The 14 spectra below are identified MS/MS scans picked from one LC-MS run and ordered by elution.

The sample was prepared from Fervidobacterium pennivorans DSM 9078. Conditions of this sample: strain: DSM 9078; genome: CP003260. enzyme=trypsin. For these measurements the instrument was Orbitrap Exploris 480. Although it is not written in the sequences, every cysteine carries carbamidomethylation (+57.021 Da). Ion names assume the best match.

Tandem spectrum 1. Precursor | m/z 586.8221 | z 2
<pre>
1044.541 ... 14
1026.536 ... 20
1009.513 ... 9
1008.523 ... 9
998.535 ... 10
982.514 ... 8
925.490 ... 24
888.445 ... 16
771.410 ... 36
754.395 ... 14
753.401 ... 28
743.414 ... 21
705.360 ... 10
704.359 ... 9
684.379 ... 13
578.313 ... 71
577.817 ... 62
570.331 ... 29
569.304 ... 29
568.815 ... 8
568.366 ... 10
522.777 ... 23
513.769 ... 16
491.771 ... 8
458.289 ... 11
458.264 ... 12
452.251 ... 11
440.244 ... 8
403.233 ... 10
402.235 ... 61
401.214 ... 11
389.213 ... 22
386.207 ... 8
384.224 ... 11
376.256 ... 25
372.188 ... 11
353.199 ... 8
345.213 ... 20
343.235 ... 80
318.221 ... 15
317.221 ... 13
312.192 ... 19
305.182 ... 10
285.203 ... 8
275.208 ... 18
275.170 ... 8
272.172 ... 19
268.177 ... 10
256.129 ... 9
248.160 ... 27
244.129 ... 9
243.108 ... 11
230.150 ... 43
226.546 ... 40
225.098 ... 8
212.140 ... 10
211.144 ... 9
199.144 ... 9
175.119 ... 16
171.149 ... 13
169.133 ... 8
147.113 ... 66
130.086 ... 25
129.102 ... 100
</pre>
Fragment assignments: 147.113 = y1 +K, 248.160 = y2 +T, 305.182 = y3 +G, 402.235 = y4 +P, 888.445 = y9, 1044.541 = y10 +R, 522.777 = y10++, 285.203 = b2 +KR, 570.331 = b5 +GVE, 684.379 = b6 +N, 771.410 = b7 +S, 386.207 = b7++, 925.490 = b9 +PG, 1026.536 = b10 +T, 513.769 = b10++, 129.102 = y1-H2O, 130.086 = y1-NH3, 230.150 = y2-H2O, 384.224 = y4-H2O, 268.177 = b2-NH3, 753.401 = b7-H2O, 1008.523 = b10-H2O, 1009.513 = b10-NH3, 743.414 = a7, 998.535 = a10, 577.817 = p-H2O++, 578.313 = p-NH3++, 256.129 = internal PGT
ID: KRGVENSPGTK (prob. 99%)
Mods: none
Monoisotopic mass: 1171.6309 Da
Mass error: -1.1 ppm
Protein's organism: Fervidobacterium pennivorans
Residues whose order the peaks leave open: G3-E5

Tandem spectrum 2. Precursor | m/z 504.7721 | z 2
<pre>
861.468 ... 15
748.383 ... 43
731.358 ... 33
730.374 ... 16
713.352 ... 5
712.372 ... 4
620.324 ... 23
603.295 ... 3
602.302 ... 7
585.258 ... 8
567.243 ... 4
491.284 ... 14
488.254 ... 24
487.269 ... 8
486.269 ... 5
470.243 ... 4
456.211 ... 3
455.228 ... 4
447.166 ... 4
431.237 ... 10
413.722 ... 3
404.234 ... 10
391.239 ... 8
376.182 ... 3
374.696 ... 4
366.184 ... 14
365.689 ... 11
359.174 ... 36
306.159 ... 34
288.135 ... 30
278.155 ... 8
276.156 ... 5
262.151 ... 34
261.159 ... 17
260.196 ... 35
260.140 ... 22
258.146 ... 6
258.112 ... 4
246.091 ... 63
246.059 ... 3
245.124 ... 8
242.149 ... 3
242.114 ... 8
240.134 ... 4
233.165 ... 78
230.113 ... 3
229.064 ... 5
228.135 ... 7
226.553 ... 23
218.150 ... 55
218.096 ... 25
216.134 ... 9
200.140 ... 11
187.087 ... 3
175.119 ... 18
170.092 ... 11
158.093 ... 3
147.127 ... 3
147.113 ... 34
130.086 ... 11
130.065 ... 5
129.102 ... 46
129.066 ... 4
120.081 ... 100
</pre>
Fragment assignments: 147.113 = y1 +K, 276.156 = y2 +E, 491.284 = y4 +SK, 620.324 = y5 +E, 748.383 = y6 +Q, 374.696 = y6++, 861.468 = y7 +L, 431.237 = y7++, 261.159 = b2 +FL, 129.102 = y1-H2O, 130.086 = y1-NH3, 258.146 = y2-H2O, 603.295 = y5-NH3, 730.374 = y6-H2O, 731.358 = y6-NH3, 365.689 = y6-H2O++, 366.184 = y6-NH3++, 233.165 = a2, 216.134 = internal SK, 242.149 = internal LQ, 120.081 = immonium F
ID: FLQESKEK (prob. 99%)
Mods: none
Monoisotopic mass: 1007.5288 Da
Mass error: +0.9 ppm
Protein's organism: Fervidobacterium pennivorans
Residues whose order the peaks leave open: S5-K6

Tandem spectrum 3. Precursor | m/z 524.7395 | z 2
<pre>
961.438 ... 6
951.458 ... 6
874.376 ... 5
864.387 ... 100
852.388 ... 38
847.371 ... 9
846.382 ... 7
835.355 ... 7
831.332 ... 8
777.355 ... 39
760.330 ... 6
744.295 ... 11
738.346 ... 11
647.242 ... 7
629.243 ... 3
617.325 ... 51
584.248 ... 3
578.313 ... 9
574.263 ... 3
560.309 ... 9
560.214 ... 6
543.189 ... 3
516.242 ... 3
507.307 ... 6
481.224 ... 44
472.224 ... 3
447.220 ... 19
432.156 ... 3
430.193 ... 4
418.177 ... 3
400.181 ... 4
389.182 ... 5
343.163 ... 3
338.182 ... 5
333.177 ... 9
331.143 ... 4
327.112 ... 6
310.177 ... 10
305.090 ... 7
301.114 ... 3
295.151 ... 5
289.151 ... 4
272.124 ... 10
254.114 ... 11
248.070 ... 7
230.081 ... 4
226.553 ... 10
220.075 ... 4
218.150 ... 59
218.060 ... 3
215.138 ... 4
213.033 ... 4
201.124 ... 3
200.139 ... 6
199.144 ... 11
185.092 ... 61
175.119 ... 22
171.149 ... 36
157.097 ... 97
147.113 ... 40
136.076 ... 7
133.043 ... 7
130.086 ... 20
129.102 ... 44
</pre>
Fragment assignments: 147.113 = y1 +K, 218.150 = y2 +A, 333.177 = y3 +D, 447.220 = y4 +N, 560.309 = y5 +L, 617.325 = y6 +G, 777.355 = y7 +C, 389.182 = y7++, 864.387 = y8 +S, 961.438 = y9 +P, 481.224 = y9++, 185.092 = b2 +SP, 272.124 = b3 +S, 432.156 = b4 +C, 831.332 = b8, 129.102 = y1-H2O, 130.086 = y1-NH3, 200.139 = y2-H2O, 201.124 = y2-NH3, 430.193 = y4-NH3, 760.330 = y7-NH3, 846.382 = y8-H2O, 254.114 = b3-H2O, 584.248 = b6-H2O, 157.097 = a2, 218.060 = internal CG, 220.075 = internal SC-CO, 248.070 = internal SC, 301.114 = internal NDA, 305.090 = internal SCG, 331.143 = internal CGL, 343.163 = internal LND, 400.181 = internal GLND, 418.177 = internal SCGL, 133.043 = immonium C(cam)
ID: SPSCGLNDAK (prob. 99%)
Mods: only the fixed ones
Monoisotopic mass: 1047.4655 Da
Mass error: -1.0 ppm
Protein's organism: Fervidobacterium pennivorans
Residues whose order the peaks leave open: none

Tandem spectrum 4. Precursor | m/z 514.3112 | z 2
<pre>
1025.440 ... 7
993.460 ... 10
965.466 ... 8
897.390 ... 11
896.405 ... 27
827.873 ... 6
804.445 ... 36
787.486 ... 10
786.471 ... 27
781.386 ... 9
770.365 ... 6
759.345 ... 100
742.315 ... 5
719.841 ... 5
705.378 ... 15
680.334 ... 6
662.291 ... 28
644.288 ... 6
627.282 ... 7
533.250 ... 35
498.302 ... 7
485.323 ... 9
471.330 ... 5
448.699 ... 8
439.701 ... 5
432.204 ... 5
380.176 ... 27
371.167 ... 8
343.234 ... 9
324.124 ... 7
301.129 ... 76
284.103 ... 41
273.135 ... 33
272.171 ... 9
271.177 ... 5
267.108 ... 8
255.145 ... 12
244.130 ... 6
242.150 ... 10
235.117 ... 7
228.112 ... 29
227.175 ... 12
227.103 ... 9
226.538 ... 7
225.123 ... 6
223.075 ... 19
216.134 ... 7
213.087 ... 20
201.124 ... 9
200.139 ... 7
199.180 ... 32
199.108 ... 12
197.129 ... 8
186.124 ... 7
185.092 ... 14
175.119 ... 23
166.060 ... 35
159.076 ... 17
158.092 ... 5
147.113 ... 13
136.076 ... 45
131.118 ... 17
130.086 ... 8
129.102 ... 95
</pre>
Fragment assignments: 147.113 = y1 +K, 343.234 = y3 +PV, 471.330 = y4 +K, 786.471 = y7 +SLD, 242.150 = b2 +LQ, 129.102 = y1-H2O, 130.086 = y1-NH3, 225.123 = b2-NH3
ID: LQSLDKPVK (prob. 90%)
Mods: none
Monoisotopic mass: 1026.6073 Da
Mass error: +0.5 ppm
Protein's organism: Fervidobacterium pennivorans
Residues whose order the peaks leave open: L1-Q2, S3-D5, P7-V8

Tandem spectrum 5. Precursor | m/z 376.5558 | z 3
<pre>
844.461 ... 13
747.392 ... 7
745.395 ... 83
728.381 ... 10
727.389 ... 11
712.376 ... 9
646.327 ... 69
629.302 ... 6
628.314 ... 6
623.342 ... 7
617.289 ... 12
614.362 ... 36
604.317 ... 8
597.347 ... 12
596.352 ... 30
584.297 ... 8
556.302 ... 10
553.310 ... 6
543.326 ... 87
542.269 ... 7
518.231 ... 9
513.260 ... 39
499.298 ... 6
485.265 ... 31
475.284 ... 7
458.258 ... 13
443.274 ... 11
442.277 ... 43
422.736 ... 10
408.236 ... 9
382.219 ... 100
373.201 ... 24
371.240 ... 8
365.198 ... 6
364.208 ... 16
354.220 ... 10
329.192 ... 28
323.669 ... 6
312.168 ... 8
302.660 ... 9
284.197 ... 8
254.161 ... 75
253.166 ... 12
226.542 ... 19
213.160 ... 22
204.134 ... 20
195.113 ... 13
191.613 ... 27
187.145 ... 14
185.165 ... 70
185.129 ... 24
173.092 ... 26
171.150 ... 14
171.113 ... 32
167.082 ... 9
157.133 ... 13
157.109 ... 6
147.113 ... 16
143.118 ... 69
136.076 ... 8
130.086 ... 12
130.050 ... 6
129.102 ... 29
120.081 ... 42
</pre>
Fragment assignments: 147.113 = y1 +K, 204.134 = y2 +G, 646.327 = y6, 323.669 = y6++, 745.395 = y7 +V, 373.201 = y7++, 844.461 = y8 +V, 422.736 = y8++, 458.258 = y9++ +A, 213.160 = b2 +VL, 284.197 = b3 +A, 129.102 = y1-H2O, 130.086 = y1-NH3, 628.314 = y6-H2O, 629.302 = y6-NH3, 727.389 = y7-H2O, 185.165 = a2
ID: VLAVVGNRDGK (prob. 99%)
Mods: none
Monoisotopic mass: 1126.6459 Da
Mass error: -0.3 ppm
Protein's organism: Fervidobacterium pennivorans
Residues whose order the peaks leave open: V1-L2, G6-D9

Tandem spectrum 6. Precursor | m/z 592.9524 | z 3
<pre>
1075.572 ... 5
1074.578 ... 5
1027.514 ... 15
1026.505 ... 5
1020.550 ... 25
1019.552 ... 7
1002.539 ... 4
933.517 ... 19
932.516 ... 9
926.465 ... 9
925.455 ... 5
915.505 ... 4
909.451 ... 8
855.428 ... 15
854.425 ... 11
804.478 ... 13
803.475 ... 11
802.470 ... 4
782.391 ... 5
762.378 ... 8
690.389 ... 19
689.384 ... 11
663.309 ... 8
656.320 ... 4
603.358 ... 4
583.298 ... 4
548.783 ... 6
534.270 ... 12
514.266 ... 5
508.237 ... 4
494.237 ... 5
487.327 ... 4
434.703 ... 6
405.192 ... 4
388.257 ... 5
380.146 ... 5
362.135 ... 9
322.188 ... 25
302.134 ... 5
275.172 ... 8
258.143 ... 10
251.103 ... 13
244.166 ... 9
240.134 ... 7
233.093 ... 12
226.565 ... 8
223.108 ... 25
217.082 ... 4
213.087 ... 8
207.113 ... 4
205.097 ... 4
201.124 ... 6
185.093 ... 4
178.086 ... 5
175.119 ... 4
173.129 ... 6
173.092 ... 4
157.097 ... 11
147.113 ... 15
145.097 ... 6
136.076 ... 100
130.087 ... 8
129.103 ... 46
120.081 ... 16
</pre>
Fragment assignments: 175.119 = y1 +R, 322.188 = y2 +F, 534.270 = y4 +PD, 663.309 = y5 +E, 762.378 = y6 +V, 909.451 = y7 +F, 656.320 = b5, 434.703 = b7++ +PD, 508.237 = b8++ +F, 120.081 = immonium F
ID: HFKENPDFVEPDFR (prob. 90%)
Mods: none
Monoisotopic mass: 1775.8267 Da
Mass error: +4.9 ppm
Protein's organism: Fervidobacterium pennivorans
Residues whose order the peaks leave open: H1-N5, P6-D7, P11-D12

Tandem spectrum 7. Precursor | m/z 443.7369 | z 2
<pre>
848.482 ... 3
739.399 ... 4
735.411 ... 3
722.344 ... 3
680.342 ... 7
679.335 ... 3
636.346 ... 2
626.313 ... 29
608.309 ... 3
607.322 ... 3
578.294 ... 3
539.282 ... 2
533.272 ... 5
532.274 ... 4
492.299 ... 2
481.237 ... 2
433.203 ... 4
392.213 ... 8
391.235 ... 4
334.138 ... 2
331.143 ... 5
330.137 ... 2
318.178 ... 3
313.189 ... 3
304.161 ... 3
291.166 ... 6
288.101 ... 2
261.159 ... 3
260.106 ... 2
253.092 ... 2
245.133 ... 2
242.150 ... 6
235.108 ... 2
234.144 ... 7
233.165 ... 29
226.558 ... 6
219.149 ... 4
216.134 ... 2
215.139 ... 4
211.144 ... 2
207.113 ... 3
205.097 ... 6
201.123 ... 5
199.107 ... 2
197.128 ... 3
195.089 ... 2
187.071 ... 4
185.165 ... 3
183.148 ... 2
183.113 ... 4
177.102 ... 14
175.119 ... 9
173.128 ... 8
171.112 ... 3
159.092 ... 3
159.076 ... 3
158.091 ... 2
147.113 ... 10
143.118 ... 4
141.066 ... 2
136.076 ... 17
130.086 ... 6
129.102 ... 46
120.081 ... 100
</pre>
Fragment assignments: 147.113 = y1 +K, 234.144 = y2 +S, 291.166 = y3 +G, 392.213 = y4 +T, 539.282 = y5 +F, 626.313 = y6 +S, 739.399 = y7 +I, 261.159 = b2 +FI, 129.102 = y1-H2O, 130.086 = y1-NH3, 216.134 = y2-H2O, 608.309 = y6-H2O, 578.294 = b5-H2O, 722.344 = b7-H2O, 233.165 = a2, 141.066 = internal TG-H2O, 159.076 = internal TG, 173.128 = internal IS-CO, 183.113 = internal IS-H2O, 201.123 = internal IS, 207.113 = internal SF-CO, 235.108 = internal SF, 120.081 = immonium F
ID: FISFTGSK (prob. 99%)
Mods: none
Monoisotopic mass: 885.4596 Da
Mass error: -0.4 ppm
Protein's organism: Fervidobacterium pennivorans
Residues whose order the peaks leave open: none

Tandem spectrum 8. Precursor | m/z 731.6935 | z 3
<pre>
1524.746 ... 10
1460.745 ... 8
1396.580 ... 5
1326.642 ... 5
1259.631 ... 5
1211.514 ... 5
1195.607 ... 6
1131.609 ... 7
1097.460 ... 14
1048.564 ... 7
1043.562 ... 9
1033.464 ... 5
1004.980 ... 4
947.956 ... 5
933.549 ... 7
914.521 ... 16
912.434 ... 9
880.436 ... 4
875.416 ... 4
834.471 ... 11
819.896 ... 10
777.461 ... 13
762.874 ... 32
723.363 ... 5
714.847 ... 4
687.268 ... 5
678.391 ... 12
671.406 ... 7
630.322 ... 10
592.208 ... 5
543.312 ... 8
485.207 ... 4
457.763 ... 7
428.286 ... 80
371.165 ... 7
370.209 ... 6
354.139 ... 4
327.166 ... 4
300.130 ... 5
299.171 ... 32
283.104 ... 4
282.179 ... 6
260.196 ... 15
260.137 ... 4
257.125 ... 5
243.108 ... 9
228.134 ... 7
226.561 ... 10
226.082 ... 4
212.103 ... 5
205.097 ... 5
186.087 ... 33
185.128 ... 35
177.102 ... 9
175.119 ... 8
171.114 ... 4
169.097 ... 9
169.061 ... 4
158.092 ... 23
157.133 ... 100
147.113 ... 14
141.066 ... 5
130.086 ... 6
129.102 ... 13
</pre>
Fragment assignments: 147.113 = y1 +K, 260.196 = y2 +L, 428.286 = y4 +PA, 543.312 = y5 +D, 671.406 = y6 +K, 834.471 = y7 +Y, 933.549 = y8 +V, 1048.564 = y9 +D, 1195.607 = y10 +M[Oxidation], 1326.642 = y11 +M, 1524.746 = y13 +PT, 762.874 = y13++, 819.896 = y14++ +N, 912.434 = y16++ +GQ, 947.956 = y17++ +A, 1004.980 = y18++ +N, 185.128 = b2 +AI, 299.171 = b3 +N, 370.209 = b4 +A, 129.102 = y1-H2O, 130.086 = y1-NH3, 1131.609 = y10-CH4SO, 1460.745 = y13-CH4SO, 875.416 = y15-NH3++, 880.436 = y16-CH4SO++, 157.133 = a2, 158.092 = internal NA-CO, 169.097 = internal PA, 186.087 = internal NA, 212.103 = internal NP, 228.134 = internal IN, 243.108 = internal QN, 257.125 = internal AGQ, 282.179 = internal PAL, 300.130 = internal GQN, 371.165 = internal NAGQ, 592.208 = internal PTMM[Oxidation]D
ID: AINAGQNPTMM[Oxidation]DVYKDPALK (prob. 90%); AINAGQNPTM[Oxidation]MDVYKDPALK (prob. 5%)
Mods: oxidation on M11
Monoisotopic mass: 2192.0606 Da
Mass error: -0.9 ppm
Protein's organism: Fervidobacterium pennivorans
Residues whose order the peaks leave open: A1-I2, G5-Q6, P8-T9, P17-A18

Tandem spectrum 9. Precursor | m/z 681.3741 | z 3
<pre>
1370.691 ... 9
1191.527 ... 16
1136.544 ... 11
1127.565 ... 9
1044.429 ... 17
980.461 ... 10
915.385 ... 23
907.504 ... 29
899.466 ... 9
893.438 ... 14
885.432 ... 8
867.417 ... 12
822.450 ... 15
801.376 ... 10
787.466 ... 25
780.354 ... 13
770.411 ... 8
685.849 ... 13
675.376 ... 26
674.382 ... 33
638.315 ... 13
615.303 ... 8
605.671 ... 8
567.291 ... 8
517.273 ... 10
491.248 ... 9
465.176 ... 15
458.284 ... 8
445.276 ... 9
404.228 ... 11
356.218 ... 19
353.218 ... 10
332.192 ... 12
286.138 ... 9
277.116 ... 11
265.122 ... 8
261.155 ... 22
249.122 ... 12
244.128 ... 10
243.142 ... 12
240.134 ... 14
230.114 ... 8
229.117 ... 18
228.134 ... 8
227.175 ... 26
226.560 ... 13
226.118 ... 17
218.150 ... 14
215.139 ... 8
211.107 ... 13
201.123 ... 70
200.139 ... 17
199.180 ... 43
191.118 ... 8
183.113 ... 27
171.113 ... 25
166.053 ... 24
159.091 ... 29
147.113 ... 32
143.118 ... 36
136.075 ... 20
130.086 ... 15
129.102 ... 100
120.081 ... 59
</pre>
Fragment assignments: 147.113 = y1 +K, 261.155 = y2 +N, 332.192 = y3 +A, 445.276 = y4 +L, 674.382 = y6 +TQ, 787.466 = y7 +I, 458.284 = y8++ +K, 822.450 = y14++, 907.504 = y16++ +GI, 229.117 = b2 +EV, 286.138 = b3 +G, 885.432 = b8, 1127.565 = b10 +IE, 129.102 = y1-H2O, 130.086 = y1-NH3, 244.128 = y2-NH3, 211.107 = b2-H2O, 867.417 = b8-H2O, 491.248 = b9-NH3++, 201.123 = a2, 675.376 = p-H2O+++
ID: EVGINKEDIEKITQLANK (prob. 99%)
Mods: none
Monoisotopic mass: 2041.1055 Da
Mass error: -2.5 ppm
Protein's organism: Fervidobacterium pennivorans
Residues whose order the peaks leave open: E1-V2, N5-D8, I9-E10, T13-Q14

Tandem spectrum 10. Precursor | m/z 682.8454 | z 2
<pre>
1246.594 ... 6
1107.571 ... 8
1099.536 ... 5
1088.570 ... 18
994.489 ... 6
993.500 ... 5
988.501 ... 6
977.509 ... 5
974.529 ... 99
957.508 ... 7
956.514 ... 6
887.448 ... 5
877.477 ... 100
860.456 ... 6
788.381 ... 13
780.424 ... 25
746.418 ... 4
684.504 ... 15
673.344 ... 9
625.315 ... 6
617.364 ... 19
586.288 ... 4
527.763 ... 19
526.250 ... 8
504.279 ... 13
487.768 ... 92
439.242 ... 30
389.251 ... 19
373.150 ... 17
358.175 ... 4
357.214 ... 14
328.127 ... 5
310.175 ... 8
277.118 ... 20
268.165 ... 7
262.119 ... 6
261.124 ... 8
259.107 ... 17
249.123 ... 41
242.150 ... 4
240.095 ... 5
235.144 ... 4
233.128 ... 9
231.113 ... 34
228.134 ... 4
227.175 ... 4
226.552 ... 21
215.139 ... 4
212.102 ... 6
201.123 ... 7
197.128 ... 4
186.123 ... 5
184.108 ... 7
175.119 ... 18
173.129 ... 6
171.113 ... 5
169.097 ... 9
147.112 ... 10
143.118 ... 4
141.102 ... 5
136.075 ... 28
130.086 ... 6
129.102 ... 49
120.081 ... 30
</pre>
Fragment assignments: 175.119 = y1 +R, 389.251 = y3 +TL, 504.279 = y4 +D, 617.364 = y5 +I, 780.424 = y6 +Y, 877.477 = y7 +P, 439.242 = y7++, 974.529 = y8 +P, 487.768 = y8++, 1088.570 = y9 +N, 277.118 = b2 +EF, 860.456 = y7-NH3, 956.514 = y8-H2O, 957.508 = y8-NH3, 259.107 = b2-H2O, 373.150 = b3-H2O, 249.123 = a2, 184.108 = internal NP-CO, 197.128 = internal TL-H2O, 212.102 = internal NP, 215.139 = internal TL, 233.128 = internal PY-CO, 261.124 = internal PY, 262.119 = internal FN, 358.175 = internal PPY, 586.288 = internal PPYID, 120.081 = immonium F, 136.075 = immonium Y
ID: EFNPPYIDTLR (prob. 99%)
Mods: none
Monoisotopic mass: 1363.6772 Da
Mass error: -0.7 ppm
Protein's organism: Fervidobacterium pennivorans
Residues whose order the peaks leave open: E1-F2, T9-L10

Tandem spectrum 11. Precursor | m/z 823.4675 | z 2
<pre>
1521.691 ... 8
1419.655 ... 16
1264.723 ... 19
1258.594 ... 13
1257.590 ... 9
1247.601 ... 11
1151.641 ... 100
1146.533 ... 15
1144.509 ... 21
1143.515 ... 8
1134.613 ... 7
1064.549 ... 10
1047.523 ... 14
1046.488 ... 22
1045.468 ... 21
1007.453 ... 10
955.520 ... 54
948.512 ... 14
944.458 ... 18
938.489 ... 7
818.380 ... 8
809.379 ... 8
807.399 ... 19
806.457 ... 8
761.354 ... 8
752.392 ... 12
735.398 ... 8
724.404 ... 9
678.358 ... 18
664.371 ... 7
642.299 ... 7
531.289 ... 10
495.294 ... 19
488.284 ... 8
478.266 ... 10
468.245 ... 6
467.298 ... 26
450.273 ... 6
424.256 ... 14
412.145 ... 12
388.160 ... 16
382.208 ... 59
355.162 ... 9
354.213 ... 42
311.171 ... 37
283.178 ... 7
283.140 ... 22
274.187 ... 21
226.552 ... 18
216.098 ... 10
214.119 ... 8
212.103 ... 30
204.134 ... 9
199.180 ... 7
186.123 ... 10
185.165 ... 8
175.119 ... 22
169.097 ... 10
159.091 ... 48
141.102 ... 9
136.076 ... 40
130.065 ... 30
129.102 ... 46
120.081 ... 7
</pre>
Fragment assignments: 204.134 = y2 +GK, 488.284 = y5 +ANV, 955.520 = y9, 478.266 = y9++, 1151.641 = y11 +PV, 1264.723 = y12 +L, 169.097 = b2 +AP, 283.140 = b3 +N, 382.208 = b4 +V, 495.294 = b5 +L, 129.102 = y1-H2O, 186.123 = y2-H2O, 938.489 = y9-NH3, 1134.613 = y11-NH3, 141.102 = a2, 354.213 = a4, 467.298 = a5, 311.171 = internal PNV, 355.162 = internal PEQ, 424.256 = internal PNVL, 468.245 = internal PEQI
ID: APNVLPVPEQIANVGK (prob. 90%)
Mods: none
Monoisotopic mass: 1644.9199 Da
Mass error: +0.3 ppm
Protein's organism: Fervidobacterium pennivorans
Residues whose order the peaks leave open: A1-P2, P6-V7, P8-I11, A12-V14, G15-K16

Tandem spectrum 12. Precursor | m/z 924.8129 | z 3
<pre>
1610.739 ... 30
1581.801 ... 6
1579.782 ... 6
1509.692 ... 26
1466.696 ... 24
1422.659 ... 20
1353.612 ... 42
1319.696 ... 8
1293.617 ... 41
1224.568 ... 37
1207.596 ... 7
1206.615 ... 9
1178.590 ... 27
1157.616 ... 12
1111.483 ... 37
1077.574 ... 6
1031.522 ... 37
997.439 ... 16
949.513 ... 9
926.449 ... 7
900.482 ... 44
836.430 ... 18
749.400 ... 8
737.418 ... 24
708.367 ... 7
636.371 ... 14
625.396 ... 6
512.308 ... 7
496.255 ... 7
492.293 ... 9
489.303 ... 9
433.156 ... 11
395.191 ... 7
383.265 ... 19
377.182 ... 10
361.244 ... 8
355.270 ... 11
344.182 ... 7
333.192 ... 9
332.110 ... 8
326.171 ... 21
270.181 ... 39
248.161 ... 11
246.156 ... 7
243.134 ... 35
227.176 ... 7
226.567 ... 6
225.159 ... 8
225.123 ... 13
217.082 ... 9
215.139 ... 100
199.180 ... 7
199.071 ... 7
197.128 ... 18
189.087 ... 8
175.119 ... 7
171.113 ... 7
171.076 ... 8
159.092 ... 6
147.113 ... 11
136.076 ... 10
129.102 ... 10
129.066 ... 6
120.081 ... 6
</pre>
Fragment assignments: 147.113 = y1 +K, 333.192 = y2 +W, 496.255 = y3 +Y, 749.400 = y6 +GPV, 836.430 = y7 +S, 949.513 = y8 +I, 1077.574 = y9 +Q, 1206.615 = y10 +E, 1319.696 = y11 +L, 1157.616 = y19++, 243.134 = b2 +EI, 344.182 = b3 +T, 926.449 = b8, 129.102 = y1-H2O, 225.123 = b2-H2O, 326.171 = b3-H2O, 215.139 = a2, 136.076 = immonium Y, 159.092 = immonium W
ID: EITDPEQIKHYVLEQISGPVYWK (prob. 99%)
Mods: none
Monoisotopic mass: 2771.4170 Da
Mass error: -0.1 ppm
Protein's organism: Fervidobacterium pennivorans
Residues whose order the peaks leave open: E1-I2, P5-I8, K9-V12, G18-V20
Looks chimeric with: IGVLLELNCETDFVAR/2 at m/z 924.98, with 171.113 = b2, 175.119 = y1, 246.156 = y2, 270.181 = b3, 383.265 = b4, 492.293 = y4, 625.396 = b6, 708.367 = y6, 997.439 = y8, 1111.483 = y9, 1224.568 = y10, 1353.612 = y11, 1466.696 = y12, 1579.782 = y13

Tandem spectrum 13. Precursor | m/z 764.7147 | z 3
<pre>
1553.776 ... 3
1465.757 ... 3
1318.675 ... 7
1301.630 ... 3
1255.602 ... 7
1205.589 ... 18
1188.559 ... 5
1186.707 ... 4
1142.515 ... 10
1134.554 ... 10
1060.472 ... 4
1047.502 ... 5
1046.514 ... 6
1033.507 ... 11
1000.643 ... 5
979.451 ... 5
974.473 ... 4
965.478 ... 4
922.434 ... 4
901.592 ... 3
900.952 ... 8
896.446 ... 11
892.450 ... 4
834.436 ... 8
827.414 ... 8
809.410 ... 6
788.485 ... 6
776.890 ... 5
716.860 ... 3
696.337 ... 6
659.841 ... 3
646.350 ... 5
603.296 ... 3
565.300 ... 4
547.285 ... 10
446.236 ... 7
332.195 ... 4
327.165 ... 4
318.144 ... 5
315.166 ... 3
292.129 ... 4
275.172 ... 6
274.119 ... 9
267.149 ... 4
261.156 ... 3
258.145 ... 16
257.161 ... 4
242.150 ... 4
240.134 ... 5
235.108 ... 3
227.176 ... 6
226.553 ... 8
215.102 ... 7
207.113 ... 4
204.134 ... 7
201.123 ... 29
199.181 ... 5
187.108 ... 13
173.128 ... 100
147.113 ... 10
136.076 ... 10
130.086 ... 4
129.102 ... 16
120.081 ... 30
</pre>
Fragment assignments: 147.113 = y1 +K, 204.134 = y2 +G, 332.195 = y3 +Q, 446.236 = y4 +N, 547.285 = y5 +T, 646.350 = y6 +V, 809.410 = y7 +Y, 896.446 = y8 +S, 1033.507 = y9 +H, 1134.554 = y10 +T, 1205.589 = y11 +A, 603.296 = y11++, 1318.675 = y12 +I, 659.841 = y12++, 1465.757 = y13 +F, 776.890 = y14++ +S, 827.414 = y15++ +T, 900.952 = y16++ +F, 1046.514 = y19++ +GSF, 201.123 = b2 +SL, 258.145 = b3 +G, 129.102 = y1-H2O, 130.086 = y1-NH3, 187.108 = y2-NH3, 315.166 = y3-NH3, 1188.559 = y11-NH3, 965.478 = y17-H2O++, 240.134 = b3-H2O, 327.165 = b4-H2O, 173.128 = a2, 207.113 = internal SF-CO, 235.108 = internal SF, 274.119 = internal GSF-H2O, 292.129 = internal GSF, 120.081 = immonium F, 136.076 = immonium Y
ID: SLGSFFTSFIATHSYVTNQGK (prob. 99%)
Mods: none
Monoisotopic mass: 2291.1222 Da
Mass error: +0.0 ppm
Protein's organism: Fervidobacterium pennivorans
Residues whose order the peaks leave open: S1-L2, S4-F5

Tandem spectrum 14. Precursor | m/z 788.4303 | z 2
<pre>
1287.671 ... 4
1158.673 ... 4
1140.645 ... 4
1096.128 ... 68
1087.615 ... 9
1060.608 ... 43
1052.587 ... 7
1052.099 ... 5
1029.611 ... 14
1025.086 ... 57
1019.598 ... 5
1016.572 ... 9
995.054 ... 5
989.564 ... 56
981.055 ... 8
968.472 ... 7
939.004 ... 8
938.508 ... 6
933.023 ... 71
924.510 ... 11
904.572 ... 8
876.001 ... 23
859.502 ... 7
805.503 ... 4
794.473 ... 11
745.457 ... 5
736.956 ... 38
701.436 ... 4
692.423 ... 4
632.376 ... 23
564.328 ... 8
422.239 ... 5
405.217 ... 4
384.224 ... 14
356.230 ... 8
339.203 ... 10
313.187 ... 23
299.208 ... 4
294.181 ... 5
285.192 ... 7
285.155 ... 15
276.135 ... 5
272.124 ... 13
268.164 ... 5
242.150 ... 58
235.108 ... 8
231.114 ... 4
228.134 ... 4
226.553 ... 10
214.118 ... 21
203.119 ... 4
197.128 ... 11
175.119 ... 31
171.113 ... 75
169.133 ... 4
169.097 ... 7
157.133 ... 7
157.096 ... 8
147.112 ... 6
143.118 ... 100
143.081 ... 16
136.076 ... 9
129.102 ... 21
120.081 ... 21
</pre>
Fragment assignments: 147.112 = y1 +K, 294.181 = y2 +F, 422.239 = y3 +Q, 632.376 = y5 +PI, 745.457 = y6 +L, 859.502 = y7 +N, 1029.611 = y9 +GL, 157.096 = b2 +GV, 272.124 = b3 +D, 405.217 = y3-NH3, 1140.645 = y10-NH3, 129.102 = a2, 120.081 = immonium F
ID: GVDFQGLNLPIQFK (prob. 90%)
Mods: none
Monoisotopic mass: 1574.8457 Da
Mass error: +0.2 ppm
Protein's organism: Fervidobacterium pennivorans
Residues whose order the peaks leave open: G1-V2, F4-Q5, G6-L7, P10-I11